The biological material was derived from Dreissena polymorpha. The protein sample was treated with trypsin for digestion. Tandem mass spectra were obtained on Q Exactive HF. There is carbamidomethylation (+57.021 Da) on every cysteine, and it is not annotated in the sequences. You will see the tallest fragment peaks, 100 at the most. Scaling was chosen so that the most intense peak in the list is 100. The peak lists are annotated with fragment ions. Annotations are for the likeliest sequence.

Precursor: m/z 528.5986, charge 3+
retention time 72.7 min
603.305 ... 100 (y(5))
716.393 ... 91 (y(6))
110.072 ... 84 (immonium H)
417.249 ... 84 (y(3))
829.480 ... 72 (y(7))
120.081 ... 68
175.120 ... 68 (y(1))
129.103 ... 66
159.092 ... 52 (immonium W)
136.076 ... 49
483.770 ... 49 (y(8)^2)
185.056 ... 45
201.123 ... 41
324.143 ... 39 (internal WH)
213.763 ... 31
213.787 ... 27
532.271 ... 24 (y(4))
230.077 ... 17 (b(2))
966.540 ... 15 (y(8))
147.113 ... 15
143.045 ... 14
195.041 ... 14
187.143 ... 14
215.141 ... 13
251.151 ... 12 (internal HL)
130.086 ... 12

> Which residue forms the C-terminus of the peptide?
Arginine (R).

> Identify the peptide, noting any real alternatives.
DNTTWHLIADIER [firm, 99%]